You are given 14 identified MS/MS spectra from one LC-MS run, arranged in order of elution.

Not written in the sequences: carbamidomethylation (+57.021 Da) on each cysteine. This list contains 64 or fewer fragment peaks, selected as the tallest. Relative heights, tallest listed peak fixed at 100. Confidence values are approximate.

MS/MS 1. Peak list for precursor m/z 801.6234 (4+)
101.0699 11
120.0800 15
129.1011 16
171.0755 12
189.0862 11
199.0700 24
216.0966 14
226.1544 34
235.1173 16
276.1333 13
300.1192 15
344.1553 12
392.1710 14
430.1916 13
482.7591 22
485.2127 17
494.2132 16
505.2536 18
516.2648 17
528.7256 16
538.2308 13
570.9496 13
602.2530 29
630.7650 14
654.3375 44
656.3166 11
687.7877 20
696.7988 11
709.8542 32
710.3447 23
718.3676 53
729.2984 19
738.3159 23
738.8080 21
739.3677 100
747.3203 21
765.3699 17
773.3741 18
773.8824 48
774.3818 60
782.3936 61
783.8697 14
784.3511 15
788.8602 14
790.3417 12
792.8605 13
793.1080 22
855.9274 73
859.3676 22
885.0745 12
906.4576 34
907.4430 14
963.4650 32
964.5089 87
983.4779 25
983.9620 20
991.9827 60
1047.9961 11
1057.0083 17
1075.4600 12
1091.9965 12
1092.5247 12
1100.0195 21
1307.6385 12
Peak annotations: {"101.0699": "immonium Q", "120.0800": "immonium F", "189.0862": "a2", "199.0700": "b2-H2O", "216.0966": "internal SQ", "226.1544": "internal PK", "235.1173": "internal PH", "276.1333": "internal FQ", "300.1192": "b3-H2O", "344.1553": "internal QQS", "392.1710": "y3", "430.1916": "b8-H2O++", "482.7591": "y8++", "494.2132": "b9-H2O++", "505.2536": "y4", "538.2308": "b10-NH3++", "570.9496": "y14+++", "602.2530": "b11-H2O++", "630.7650": "b12-H2O++", "654.3375": "y11++", "687.7877": "b13-H2O++", "696.7988": "b13++", "709.8542": "y12-NH3++", "718.3676": "y12++", "738.3159": "b14-H2O++", "738.8080": "b14-NH3++", "739.3677": "y6", "747.3203": "b14++", "773.3741": "y13-H2O++", "773.8824": "y13-NH3++", "774.3818": "y13-NH3++ isotope", "782.3936": "y13++", "790.3417": "b7", "855.9274": "y14++", "859.3676": "b8-H2O", "906.4576": "y15++", "963.4650": "y16++", "964.5089": "y8", "983.4779": "y17-NH3++", "991.9827": "y17++", "1047.9961": "y18-NH3++", "1075.4600": "b10-NH3", "1100.0195": "y19++", "1307.6385": "y11"}
Proposed sequence: ESTPHHTSQSEGNTFQQSQQPKPHLCGR (prob. 0.90)

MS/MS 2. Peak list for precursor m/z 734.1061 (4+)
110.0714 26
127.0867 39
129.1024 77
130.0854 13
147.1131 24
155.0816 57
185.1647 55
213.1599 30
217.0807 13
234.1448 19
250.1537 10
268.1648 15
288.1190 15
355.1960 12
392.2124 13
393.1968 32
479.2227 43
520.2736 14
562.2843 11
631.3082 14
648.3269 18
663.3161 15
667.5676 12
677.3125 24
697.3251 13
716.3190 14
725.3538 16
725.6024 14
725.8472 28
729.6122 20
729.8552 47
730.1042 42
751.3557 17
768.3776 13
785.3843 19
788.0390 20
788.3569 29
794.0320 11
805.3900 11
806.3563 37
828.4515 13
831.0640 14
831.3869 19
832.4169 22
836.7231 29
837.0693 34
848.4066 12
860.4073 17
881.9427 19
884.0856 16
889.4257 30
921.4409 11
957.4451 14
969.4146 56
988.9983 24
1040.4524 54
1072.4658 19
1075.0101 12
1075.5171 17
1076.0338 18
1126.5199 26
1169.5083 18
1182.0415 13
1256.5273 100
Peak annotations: {"110.0714": "immonium H", "127.0867": "a2", "129.1024": "y1-H2O", "130.0854": "y1-NH3", "147.1131": "y1", "155.0816": "b2", "234.1448": "y2", "250.1537": "b3-H2O", "268.1648": "b3", "355.1960": "b4", "392.2124": "y4", "393.1968": "y7++", "479.2227": "y9++", "520.2736": "y5", "631.3082": "y6-NH3", "648.3269": "y6", "729.6122": "parent-H2O++++", "729.8552": "parent-NH3++++", "730.1042": "parent-NH3++++ isotope", "751.3557": "y21+++", "768.3776": "y7-NH3", "785.3843": "y7", "794.0320": "y22+++", "805.3900": "b23+++", "832.4169": "b16++", "836.7231": "y23+++", "860.4073": "y24+++", "881.9427": "b17++", "889.4257": "y25+++", "957.4451": "y9", "988.9983": "b19++", "1072.4658": "y10", "1075.0101": "b21++", "1075.5171": "b21++ isotope", "1126.5199": "y21++", "1182.0415": "y22-NH3++"}
Proposed sequence: GPLSAKQGNGCGPRPWVVDGDHQQGTSK (prob. 0.99)

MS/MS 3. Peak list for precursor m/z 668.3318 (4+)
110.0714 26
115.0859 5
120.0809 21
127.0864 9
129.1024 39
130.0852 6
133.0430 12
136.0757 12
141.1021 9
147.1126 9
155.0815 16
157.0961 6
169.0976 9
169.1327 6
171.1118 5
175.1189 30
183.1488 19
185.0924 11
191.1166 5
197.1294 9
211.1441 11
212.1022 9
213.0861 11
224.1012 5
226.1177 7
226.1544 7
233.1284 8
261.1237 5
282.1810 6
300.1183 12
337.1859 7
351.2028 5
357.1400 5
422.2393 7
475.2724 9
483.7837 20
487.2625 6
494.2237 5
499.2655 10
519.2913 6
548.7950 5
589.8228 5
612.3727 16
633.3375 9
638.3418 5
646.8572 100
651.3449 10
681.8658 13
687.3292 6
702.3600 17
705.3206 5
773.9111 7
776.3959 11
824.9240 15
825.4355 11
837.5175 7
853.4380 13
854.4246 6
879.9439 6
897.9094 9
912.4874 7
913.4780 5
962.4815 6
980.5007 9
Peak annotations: {"133.0430": "immonium C(cam)", "175.1189": "y1", "183.1488": "a2", "211.1441": "b2", "212.1022": "internal PGG", "226.1177": "internal APG", "282.1810": "b3", "300.1183": "internal SDP", "351.2028": "b4-H2O", "357.1400": "internal PGSD", "422.2393": "b5-H2O", "499.2655": "y9++", "519.2913": "b6-H2O", "548.7950": "y10++", "589.8228": "y11-NH3++", "633.3375": "b8-H2O", "638.3418": "y12-NH3++", "646.8572": "y12++", "651.3449": "b8", "776.3959": "y15++", "824.9240": "y16++", "853.4380": "y17++"}
Proposed sequence: PLASAPGGPGCGPGSDPVVPQRAPSGER (prob. 0.90)

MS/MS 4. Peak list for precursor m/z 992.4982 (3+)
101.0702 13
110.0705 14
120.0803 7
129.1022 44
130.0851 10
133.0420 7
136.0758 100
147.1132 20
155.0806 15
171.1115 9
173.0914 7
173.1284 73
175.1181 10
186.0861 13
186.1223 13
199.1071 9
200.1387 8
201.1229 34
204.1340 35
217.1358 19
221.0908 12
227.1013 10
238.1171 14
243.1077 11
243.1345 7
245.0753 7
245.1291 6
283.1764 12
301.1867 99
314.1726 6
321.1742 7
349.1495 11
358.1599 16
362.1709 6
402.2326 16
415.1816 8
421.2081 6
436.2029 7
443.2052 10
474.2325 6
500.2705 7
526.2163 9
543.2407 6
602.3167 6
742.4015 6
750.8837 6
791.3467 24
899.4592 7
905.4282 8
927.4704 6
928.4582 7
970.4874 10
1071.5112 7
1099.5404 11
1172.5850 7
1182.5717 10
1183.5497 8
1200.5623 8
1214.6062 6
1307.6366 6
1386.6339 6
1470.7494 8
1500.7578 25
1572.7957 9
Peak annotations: {"101.0702": "immonium Q", "110.0705": "immonium H", "129.1022": "y1-H2O", "130.0851": "y1-NH3", "136.0758": "immonium Y", "147.1132": "y1", "155.0806": "internal PG", "171.1115": "internal GL", "173.1284": "a2", "186.0861": "internal GQ", "186.1223": "y2-H2O", "199.1071": "internal TP", "200.1387": "internal AK", "201.1229": "b2", "204.1340": "y2", "221.0908": "internal YG", "243.1077": "internal GQG", "243.1345": "internal LE", "245.0753": "internal ED", "283.1764": "y3-H2O", "301.1867": "y3", "314.1726": "internal LEA", "349.1495": "internal YGQ", "358.1599": "internal LED", "402.2326": "y4", "415.1816": "internal GLED", "421.2081": "b4", "602.3167": "y6", "750.8837": "y14++", "1214.6062": "b23-NH3++", "1500.7578": "y14", "1572.7957": "b15"}
Proposed sequence: SLYGQGLEDLEAKAPPRPQGHEAETPGK (prob. 0.90)

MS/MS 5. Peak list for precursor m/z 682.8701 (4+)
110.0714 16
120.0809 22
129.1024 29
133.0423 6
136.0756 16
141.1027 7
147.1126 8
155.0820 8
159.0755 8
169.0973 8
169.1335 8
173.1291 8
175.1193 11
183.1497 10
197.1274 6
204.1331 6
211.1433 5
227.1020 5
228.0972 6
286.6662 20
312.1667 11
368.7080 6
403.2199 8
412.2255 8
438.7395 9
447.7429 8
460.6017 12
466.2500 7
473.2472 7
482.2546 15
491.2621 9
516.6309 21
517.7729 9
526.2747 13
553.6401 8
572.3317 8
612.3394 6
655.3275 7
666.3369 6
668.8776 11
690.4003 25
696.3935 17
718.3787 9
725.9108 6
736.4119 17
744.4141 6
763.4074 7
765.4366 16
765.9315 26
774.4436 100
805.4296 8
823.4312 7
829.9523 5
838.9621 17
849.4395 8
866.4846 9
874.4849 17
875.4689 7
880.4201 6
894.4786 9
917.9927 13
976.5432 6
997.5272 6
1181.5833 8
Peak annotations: {"141.1027": "internal PA-CO", "155.0820": "internal PG", "159.0755": "internal SA", "169.0973": "internal PA", "175.1193": "y1", "183.1497": "internal PL-CO", "211.1433": "internal PL", "227.1020": "internal EP", "286.6662": "y5++", "312.1667": "b7++", "368.7080": "b8++", "403.2199": "b9-H2O++", "412.2255": "b9++", "438.7395": "b10-H2O++", "447.7429": "b10++", "460.6017": "y13+++", "482.2546": "b11-H2O++", "491.2621": "b11++", "516.6309": "y15+++", "517.7729": "b12-H2O++", "526.2747": "b6", "572.3317": "y5", "612.3394": "y18+++", "666.3369": "b15-H2O++", "690.4003": "y13++", "725.9108": "y14++", "736.4119": "b8", "765.4366": "y15-H2O++", "765.9315": "y15-NH3++", "774.4436": "y15++", "805.4296": "b9-H2O", "823.4312": "b9", "829.9523": "y16-H2O++", "838.9621": "y16++", "866.4846": "a10", "874.4849": "y17++", "894.4786": "b10", "917.9927": "y18++", "1181.5833": "b13"}
Proposed sequence: GRPAGSPLSASAEPAPLAAAIRDSRPGR (prob. 0.90)

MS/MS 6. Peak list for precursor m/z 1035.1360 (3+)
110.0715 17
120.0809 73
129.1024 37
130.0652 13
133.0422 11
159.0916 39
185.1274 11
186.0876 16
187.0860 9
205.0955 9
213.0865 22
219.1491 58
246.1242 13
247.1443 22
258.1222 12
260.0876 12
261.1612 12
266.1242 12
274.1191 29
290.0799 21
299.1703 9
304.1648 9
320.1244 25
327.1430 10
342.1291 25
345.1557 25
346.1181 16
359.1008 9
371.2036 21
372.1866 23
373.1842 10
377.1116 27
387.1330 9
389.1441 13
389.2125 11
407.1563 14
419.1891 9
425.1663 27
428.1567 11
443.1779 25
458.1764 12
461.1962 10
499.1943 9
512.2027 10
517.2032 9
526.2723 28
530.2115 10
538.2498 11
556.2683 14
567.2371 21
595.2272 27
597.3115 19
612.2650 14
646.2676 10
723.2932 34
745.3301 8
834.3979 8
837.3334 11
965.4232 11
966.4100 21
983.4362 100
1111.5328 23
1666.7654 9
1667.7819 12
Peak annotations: {"110.0715": "immonium H", "120.0809": "immonium F", "129.1024": "y1-H2O", "133.0422": "immonium C(cam)", "159.0916": "immonium W", "185.1274": "internal AL", "186.0876": "internal GQ", "205.0955": "internal FG", "213.0865": "internal PD", "219.1491": "a2", "246.1242": "internal SW-CO", "247.1443": "b2", "258.1222": "internal WA", "260.0876": "internal GDS", "266.1242": "internal HQ", "274.1191": "internal SW", "290.0799": "internal CE", "299.1703": "internal LGQ", "304.1648": "b3", "320.1244": "internal FGD", "327.1430": "internal SWA-H2O", "342.1291": "internal PDE", "345.1557": "internal SWA", "346.1181": "internal GQC", "359.1008": "internal CES-H2O", "371.2036": "y3-H2O", "372.1866": "y3-NH3", "377.1116": "internal CES", "387.1330": "internal PCE", "389.1441": "internal DSW", "389.2125": "y3", "407.1563": "internal FGDS", "419.1891": "b4", "443.1779": "internal PDET", "526.2723": "y4", "556.2683": "y9++", "595.2272": "internal PCEAH", "597.3115": "y5", "745.3301": "b7-H2O", "965.4232": "y8-H2O", "966.4100": "y8-NH3", "983.4362": "y8", "1111.5328": "y9", "1666.7654": "y14", "1667.7819": "y14 isotope"}
Proposed sequence: VFGDSWALGQCESPDETIKPCEAHQNK (prob. 0.90)

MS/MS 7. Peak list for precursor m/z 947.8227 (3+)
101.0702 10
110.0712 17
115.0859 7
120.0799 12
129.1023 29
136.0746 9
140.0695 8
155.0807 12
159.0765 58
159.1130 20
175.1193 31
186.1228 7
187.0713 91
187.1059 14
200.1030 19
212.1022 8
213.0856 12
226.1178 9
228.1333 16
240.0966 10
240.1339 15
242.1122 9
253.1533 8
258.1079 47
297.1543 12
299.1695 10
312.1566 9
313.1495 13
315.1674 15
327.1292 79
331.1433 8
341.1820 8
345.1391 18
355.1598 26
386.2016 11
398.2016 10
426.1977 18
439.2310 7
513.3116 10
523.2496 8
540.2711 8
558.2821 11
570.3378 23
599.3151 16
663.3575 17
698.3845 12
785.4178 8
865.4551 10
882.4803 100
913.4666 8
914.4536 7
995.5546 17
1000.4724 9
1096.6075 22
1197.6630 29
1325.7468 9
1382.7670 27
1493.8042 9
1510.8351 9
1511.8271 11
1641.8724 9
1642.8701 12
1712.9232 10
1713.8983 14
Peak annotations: {"101.0702": "immonium Q", "155.0807": "internal GP", "159.0765": "a2", "159.1130": "internal SV-CO", "175.1193": "y1", "186.1228": "internal GK", "187.0713": "b2", "187.1059": "internal SV", "200.1030": "internal QA", "228.1333": "internal VQ", "240.0966": "b3-H2O", "258.1079": "b3", "297.1543": "internal SVQ-H2O", "299.1695": "internal VQA", "313.1495": "internal PSQ", "315.1674": "internal SVQ", "327.1292": "b4-H2O", "331.1433": "internal QAM", "341.1820": "y6-NH3++", "345.1391": "b4", "386.2016": "internal ASVQ", "426.1977": "b5-H2O", "513.3116": "y4", "570.3378": "y5", "698.3845": "y6", "785.4178": "y7", "865.4551": "y8-NH3", "882.4803": "y8", "995.5546": "y9", "1096.6075": "y10", "1197.6630": "y11", "1325.7468": "y12", "1382.7670": "y13", "1493.8042": "y14-NH3", "1510.8351": "y14", "1511.8271": "y14 isotope", "1641.8724": "y15", "1642.8701": "y15 isotope", "1712.9232": "y16"}
Proposed sequence: DAASVQAATSVQAMQGKTTLPSQGPLQR (prob. 0.99)

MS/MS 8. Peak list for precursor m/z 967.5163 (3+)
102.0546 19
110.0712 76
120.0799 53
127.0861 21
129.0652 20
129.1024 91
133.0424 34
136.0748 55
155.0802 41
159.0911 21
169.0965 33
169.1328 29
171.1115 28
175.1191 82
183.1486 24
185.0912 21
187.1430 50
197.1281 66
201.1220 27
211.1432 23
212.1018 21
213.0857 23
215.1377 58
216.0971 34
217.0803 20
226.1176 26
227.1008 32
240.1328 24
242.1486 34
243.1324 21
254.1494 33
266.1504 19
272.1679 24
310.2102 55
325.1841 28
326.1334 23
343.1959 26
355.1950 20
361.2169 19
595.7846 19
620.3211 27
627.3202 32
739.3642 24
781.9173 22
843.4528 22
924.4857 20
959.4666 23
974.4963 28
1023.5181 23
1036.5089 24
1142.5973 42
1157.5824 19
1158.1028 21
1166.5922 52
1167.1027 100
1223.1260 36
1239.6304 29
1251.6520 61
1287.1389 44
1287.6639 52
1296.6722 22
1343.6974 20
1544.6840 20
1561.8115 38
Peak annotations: {"102.0546": "immonium E", "110.0712": "immonium H", "120.0799": "immonium F", "127.0861": "internal GP-CO", "129.0652": "internal AG", "155.0802": "internal GP", "169.0965": "internal PA", "171.1115": "internal GL", "175.1191": "y1", "187.1430": "a2", "197.1281": "b2-H2O", "201.1220": "internal SL", "215.1377": "b2", "226.1176": "internal PAG", "227.1008": "internal EP", "242.1486": "internal LAG", "266.1504": "internal PPA", "310.2102": "b3-H2O", "343.1959": "internal TLAG", "361.2169": "y3", "620.3211": "y11++", "627.3202": "y5", "974.4963": "y8", "1023.5181": "y19++", "1142.5973": "y10", "1157.5824": "y22-H2O++", "1158.1028": "y22-NH3++", "1166.5922": "y22++", "1167.1027": "y22++ isotope", "1223.1260": "y23++", "1239.6304": "y11", "1251.6520": "y24++", "1287.1389": "y25++", "1296.6722": "y12", "1343.6974": "y26++", "1561.8115": "y15"}
Proposed sequence: LTLAGLGTQQAREPPAGPPAFSLHEVSR (prob. 0.99)

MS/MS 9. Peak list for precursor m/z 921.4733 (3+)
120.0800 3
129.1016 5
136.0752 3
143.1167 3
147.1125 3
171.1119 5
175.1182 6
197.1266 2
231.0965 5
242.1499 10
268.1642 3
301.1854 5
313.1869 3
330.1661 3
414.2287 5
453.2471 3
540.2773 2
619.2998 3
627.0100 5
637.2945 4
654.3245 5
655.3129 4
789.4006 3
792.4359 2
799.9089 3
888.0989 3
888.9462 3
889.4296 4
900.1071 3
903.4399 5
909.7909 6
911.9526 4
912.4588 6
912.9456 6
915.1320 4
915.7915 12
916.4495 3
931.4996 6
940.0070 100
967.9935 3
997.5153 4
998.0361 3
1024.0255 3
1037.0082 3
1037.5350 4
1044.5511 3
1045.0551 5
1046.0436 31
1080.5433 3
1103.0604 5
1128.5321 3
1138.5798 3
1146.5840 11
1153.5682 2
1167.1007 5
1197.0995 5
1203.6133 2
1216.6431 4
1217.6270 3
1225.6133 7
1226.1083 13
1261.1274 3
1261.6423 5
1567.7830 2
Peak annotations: {"143.1167": "a2", "171.1119": "b2", "175.1182": "y1", "242.1499": "b3", "268.1642": "internal PLG", "313.1869": "b4", "414.2287": "y8++", "453.2471": "b6-H2O", "540.2773": "b7-H2O", "654.3245": "b8-H2O", "655.3129": "b8-NH3", "792.4359": "y15++", "915.7915": "parent-NH3+++", "931.4996": "y18-NH3++", "940.0070": "y18++", "997.5153": "y19++", "1037.5350": "y20-NH3++", "1046.0436": "y20++", "1103.0604": "y21++", "1146.5840": "y22++", "1197.0995": "y23++", "1225.6133": "y24++", "1226.1083": "y24++ isotope", "1261.1274": "y25++"}
Proposed sequence: GLAAGTSNPDPPTVSTDQLLPLGGGRDR (prob. 0.90)

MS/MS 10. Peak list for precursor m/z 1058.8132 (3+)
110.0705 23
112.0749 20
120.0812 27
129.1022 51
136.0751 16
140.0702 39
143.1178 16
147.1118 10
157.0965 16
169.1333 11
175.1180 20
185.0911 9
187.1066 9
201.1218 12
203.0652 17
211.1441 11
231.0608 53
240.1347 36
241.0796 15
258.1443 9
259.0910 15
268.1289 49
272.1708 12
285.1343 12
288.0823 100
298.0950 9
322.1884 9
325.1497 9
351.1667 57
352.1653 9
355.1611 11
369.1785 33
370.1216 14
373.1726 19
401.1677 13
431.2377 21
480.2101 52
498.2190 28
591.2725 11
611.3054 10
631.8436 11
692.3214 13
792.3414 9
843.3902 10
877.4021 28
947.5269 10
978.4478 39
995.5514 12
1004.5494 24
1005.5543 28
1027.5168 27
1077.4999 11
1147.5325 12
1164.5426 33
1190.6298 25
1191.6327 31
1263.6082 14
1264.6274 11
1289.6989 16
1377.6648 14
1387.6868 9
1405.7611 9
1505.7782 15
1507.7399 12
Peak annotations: {"110.0705": "immonium H", "120.0812": "immonium F", "129.1022": "y1-H2O", "147.1118": "y1", "203.0652": "a2", "231.0608": "b2", "240.1347": "internal GLS-H2O", "258.1443": "internal GLS", "288.0823": "b3", "373.1726": "a4", "401.1677": "b4", "431.2377": "y3", "591.2725": "y4", "692.3214": "y5", "877.4021": "y7", "978.4478": "y8", "1077.4999": "y9", "1147.5325": "y10-NH3", "1164.5426": "y10", "1263.6082": "y11", "1507.7399": "y13"}
Proposed sequence: DDGLSSTAEEEEEKFMIVSVTGQTCHFK (prob. 0.90)

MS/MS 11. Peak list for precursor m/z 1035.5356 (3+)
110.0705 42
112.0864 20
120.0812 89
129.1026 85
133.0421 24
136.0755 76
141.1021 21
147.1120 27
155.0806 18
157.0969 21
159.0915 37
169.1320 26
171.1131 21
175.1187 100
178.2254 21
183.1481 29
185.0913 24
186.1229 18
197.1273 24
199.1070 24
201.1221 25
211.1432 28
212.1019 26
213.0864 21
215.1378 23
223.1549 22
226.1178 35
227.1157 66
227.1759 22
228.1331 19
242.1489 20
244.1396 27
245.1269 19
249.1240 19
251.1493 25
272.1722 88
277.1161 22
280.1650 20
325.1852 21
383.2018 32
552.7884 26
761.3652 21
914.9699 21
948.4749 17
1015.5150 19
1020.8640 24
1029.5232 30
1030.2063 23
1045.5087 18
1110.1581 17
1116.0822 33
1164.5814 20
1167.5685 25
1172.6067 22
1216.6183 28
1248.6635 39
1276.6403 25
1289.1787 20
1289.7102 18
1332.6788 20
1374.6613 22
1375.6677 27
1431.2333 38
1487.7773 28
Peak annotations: {"112.0864": "immonium R-NH3", "120.0812": "immonium F", "133.0421": "immonium C(cam)", "175.1187": "y1", "227.1157": "b2-NH3", "244.1396": "b2", "325.1852": "internal LPN", "383.2018": "y3-NH3", "552.7884": "y8++", "761.3652": "b7", "914.9699": "y15++", "948.4749": "y7", "1029.5232": "parent-H2O+++", "1116.0822": "y19++", "1172.6067": "y20++", "1248.6635": "a12", "1276.6403": "b12", "1374.6613": "y11-NH3", "1375.6677": "y11-NH3 isotope", "1431.2333": "y25++", "1487.7773": "b14"}
Proposed sequence: SRPTSMTLTTSLPNLLSAERLQFCPQR (prob. 0.90)

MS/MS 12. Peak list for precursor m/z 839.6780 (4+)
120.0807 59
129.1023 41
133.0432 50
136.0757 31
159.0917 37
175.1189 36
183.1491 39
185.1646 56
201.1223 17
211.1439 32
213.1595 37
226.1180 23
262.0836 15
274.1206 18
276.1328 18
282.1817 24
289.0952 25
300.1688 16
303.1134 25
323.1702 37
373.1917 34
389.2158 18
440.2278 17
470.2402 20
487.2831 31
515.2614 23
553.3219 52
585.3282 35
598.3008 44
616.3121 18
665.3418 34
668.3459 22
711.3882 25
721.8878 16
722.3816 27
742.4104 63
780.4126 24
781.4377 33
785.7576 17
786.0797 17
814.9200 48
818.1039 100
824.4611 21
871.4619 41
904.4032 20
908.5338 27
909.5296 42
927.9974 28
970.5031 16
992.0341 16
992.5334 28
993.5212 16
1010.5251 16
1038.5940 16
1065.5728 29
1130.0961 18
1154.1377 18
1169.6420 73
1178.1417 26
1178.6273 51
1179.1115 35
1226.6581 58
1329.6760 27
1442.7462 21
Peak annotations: {"120.0807": "immonium F", "133.0432": "immonium C(cam)", "136.0757": "immonium Y", "159.0917": "immonium W", "175.1189": "y1", "185.1646": "a2", "213.1595": "b2", "226.1180": "internal QP", "262.0836": "internal TC", "274.1206": "internal LC", "276.1328": "internal QF", "289.0952": "internal CQ", "300.1688": "internal LW", "303.1134": "internal CAA", "323.1702": "internal QPP", "373.1917": "b3", "389.2158": "internal FQL", "440.2278": "y3", "470.2402": "internal PPQF", "515.2614": "b5", "553.3219": "y4", "585.3282": "y9++", "598.3008": "b6-H2O", "616.3121": "b6", "665.3418": "y10++", "668.3459": "y5", "711.3882": "internal PPQFQL", "721.8878": "y11++", "781.4377": "y6", "785.7576": "y18+++", "814.9200": "y12++", "818.1039": "y19+++", "871.4619": "y13++", "904.4032": "b8", "909.5296": "y7", "927.9974": "y14++", "992.0341": "y15++", "992.5334": "y15++ isotope", "1065.5728": "y16++", "1169.6420": "y9", "1178.1417": "y18++", "1226.6581": "y19++", "1329.6760": "y10", "1442.7462": "y11"}
Proposed sequence: VLCAATCQPPQFQLLWLCPYKLDLHQR (prob. 0.99)

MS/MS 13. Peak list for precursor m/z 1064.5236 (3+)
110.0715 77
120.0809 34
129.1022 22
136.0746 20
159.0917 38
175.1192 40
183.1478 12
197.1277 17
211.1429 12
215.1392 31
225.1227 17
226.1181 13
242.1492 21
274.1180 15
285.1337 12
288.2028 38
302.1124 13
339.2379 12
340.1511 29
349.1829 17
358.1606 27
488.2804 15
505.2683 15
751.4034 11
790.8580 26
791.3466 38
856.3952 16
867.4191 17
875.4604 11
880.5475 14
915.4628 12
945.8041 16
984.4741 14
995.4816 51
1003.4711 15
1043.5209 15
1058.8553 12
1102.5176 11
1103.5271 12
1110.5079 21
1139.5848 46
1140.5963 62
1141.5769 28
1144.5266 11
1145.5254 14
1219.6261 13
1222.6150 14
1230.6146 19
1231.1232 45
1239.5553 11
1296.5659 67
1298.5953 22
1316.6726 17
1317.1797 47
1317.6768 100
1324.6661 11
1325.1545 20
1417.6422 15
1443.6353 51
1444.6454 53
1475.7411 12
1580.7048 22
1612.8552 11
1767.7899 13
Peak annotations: {"110.0715": "immonium H", "120.0809": "immonium F", "136.0746": "immonium Y", "159.0917": "immonium W", "175.1192": "y1", "183.1478": "internal PL-CO", "211.1429": "internal PL", "215.1392": "a2", "225.1227": "b2-H2O", "274.1180": "internal WS", "285.1337": "internal HF", "288.2028": "y2", "302.1124": "internal DW", "339.2379": "internal PLK", "340.1511": "b3-H2O", "358.1606": "b3", "488.2804": "y4", "790.8580": "y14++", "867.4191": "y7", "995.4816": "y9", "1058.8553": "parent-NH3+++", "1110.5079": "y10", "1230.6146": "y22++", "1231.1232": "y22++ isotope", "1239.5553": "y11", "1296.5659": "y12", "1324.6661": "y24++", "1443.6353": "y13", "1444.6454": "y13 isotope", "1580.7048": "y14"}
Proposed sequence: ELDWSTPLKELISVHFGEDGASYEAEIR (prob. 0.90)

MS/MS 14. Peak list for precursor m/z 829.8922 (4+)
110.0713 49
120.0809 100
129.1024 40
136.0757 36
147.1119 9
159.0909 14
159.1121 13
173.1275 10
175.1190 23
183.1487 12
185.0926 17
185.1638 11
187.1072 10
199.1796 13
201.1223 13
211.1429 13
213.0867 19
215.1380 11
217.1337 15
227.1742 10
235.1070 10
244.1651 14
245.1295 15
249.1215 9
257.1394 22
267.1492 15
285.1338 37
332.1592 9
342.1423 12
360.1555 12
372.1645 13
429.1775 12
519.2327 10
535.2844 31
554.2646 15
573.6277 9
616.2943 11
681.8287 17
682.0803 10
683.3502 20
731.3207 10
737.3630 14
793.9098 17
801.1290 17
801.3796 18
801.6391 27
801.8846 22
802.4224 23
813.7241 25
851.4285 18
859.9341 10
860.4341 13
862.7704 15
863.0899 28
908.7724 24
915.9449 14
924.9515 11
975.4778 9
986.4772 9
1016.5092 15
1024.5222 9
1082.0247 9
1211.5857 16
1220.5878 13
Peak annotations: {"110.0713": "immonium H", "120.0809": "immonium F", "136.0757": "immonium Y", "173.1275": "internal SL-CO", "175.1190": "y1", "185.0926": "a2", "187.1072": "y4+++", "199.1796": "internal LL-CO", "201.1223": "internal SL", "213.0867": "b2", "217.1337": "internal PF-CO", "227.1742": "internal LL", "235.1070": "internal FS", "245.1295": "internal PF", "257.1394": "internal FH-CO", "285.1338": "internal FH", "332.1592": "a3", "342.1423": "b3-H2O", "360.1555": "b3", "372.1645": "internal SFH", "429.1775": "b4-H2O", "519.2327": "internal FSFH", "535.2844": "y14+++", "554.2646": "y10++", "573.6277": "y15+++", "683.3502": "y18+++", "731.3207": "b6", "737.3630": "y13-NH3++", "793.9098": "y14-NH3++", "801.1290": "y27++++", "801.3796": "y27++++ isotope", "802.4224": "y14++", "813.7241": "y21+++", "851.4285": "y15-NH3++", "859.9341": "y15++", "860.4341": "y15++ isotope", "915.9449": "y16-NH3++", "986.4772": "y25+++", "1024.5222": "y18++", "1082.0247": "y19++", "1211.5857": "y21-NH3++"}
Proposed sequence: DPFSFHFFEDSLEDLLNRPGSSYGNRNR (prob. 0.90)

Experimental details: Sample details: run type: standard. Tandem mass spectra were obtained by HCD. Origin: chemical peptide synthesis.